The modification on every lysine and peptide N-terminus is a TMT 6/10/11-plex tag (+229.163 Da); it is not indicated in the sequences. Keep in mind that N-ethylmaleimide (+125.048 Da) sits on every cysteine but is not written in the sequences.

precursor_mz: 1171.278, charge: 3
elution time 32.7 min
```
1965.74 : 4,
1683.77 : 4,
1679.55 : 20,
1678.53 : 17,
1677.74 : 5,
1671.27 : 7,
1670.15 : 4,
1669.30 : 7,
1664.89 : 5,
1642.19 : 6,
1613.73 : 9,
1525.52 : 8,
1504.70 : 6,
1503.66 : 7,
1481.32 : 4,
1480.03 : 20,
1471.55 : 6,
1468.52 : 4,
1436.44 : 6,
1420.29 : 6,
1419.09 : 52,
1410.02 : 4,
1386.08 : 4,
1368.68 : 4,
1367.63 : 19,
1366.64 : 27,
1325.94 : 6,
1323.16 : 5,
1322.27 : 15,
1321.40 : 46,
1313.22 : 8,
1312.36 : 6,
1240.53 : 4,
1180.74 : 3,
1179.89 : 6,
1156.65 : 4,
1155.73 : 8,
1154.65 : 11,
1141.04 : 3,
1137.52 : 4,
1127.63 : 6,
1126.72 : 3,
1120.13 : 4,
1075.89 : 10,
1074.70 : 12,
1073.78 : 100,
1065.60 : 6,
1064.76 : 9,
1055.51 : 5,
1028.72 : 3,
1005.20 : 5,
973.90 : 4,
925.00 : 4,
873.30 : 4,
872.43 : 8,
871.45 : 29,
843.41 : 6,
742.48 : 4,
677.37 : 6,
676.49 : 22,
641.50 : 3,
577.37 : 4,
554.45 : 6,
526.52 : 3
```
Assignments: 1073.78 y19 2+, 1419.09 b27 2+, 1321.40 y24 2+, 871.45 b7, 1366.64 b12, 676.49 y4, 1480.03 y27 2+, 1367.63 b12 13C, 1154.65 b10, 1613.73 y30 2+, 1064.76 y19-H2O 2+, 872.43 b7 13C, 1155.73 b10 13C, 1503.66 y13, 1436.44 y26 2+, 1504.70 y13 13C, 554.45 b4, 677.37 y4 13C, 1005.20 b18 2+, 1055.51 b9, 1664.89 b15, 742.48 b6, 577.37 y3, 973.90 y17 2+, 641.50 b5
Rank 1: GPGLSTEPSVPDAQVSTRPSQSAGNADVNSK, firm
Mods: only the fixed ones | Elemental formula: C141[13C]8H245N41[15N]2O54 | Calculated monoisotopic mass: 3510.7956 Da | Intensity explained: 64% | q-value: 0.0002 | Protein: 28S rRNA (cytosine-C(5))-methyltransferase (Nop2, Q922K7) | Location: 641-671 | Species: Mus musculus | Measured neutral mass: 3510.812 Da

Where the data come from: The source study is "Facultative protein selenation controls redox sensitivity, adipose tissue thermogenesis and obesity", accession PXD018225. The sample was prepared from Mus musculus. The study developed a mass spectrometric method to detect selenium incorporated into proteins in place of sulfur, focusing on thermogenic adipose tissue in mice. It examined facultative selenocysteine incorporation at cysteine sites such as UCP1 C253 and the effect of dietary selenium supplementation. Digest: trypsin. Instrument: LTQ Orbitrap Velos, CID. Fragment tolerance: 0.5 m/z.